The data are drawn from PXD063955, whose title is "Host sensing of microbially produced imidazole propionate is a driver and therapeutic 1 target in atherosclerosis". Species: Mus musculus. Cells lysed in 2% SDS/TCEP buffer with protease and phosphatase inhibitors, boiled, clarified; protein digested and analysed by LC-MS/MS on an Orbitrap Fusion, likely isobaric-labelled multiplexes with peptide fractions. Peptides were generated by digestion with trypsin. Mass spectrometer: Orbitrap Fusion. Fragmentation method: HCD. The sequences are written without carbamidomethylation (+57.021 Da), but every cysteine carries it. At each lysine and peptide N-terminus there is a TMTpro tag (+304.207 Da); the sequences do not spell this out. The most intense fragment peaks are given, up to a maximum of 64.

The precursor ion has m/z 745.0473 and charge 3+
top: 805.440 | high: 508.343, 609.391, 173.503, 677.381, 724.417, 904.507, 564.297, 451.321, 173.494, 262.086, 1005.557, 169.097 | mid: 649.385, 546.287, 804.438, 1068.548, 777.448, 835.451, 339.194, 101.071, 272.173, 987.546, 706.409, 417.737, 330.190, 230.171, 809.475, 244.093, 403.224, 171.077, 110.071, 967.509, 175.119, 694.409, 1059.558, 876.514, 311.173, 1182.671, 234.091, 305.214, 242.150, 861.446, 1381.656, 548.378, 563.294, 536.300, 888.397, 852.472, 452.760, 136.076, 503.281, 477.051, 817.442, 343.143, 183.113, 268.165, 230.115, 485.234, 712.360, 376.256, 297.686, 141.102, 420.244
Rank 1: DGSLQVTCTDQDTGK
Reliability: 0.99
Elemental formula: C79[13C]14H155N21[15N]4O35S; Intensity explained: 67%; Bonds covered: 13 of 14; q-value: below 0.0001; Source protein: Heat shock 70 kDa protein 14 (Hspa14, Q99M31); Residues: 485-499; Neutral mass: 2232.120 Da
Identified fragments: y_1 (451.32), y_2 (508.34), y_3 (609.39), y_4 (724.42), y_5 (852.47), y_6 (967.51), y_7 (1068.55), b_1 (420.24), b_3 (564.30), b_4 (677.38), b_5 (805.44), b_6 (904.51), b_7 (1005.56), b_10 (1381.66), y_4-18 (706.41), y_5-17 (835.45), y_5-18^2 (417.74), b_3-18 (546.29), b_7-18 (987.55), a_3 (536.30), a_4 (649.39), a_5 (777.45), a_6 (876.51), TC-28 internal (234.09), LQ internal (242.15), DQ internal (244.09), TC internal (262.09), imm. Q (101.07), cleaved tag (305.21)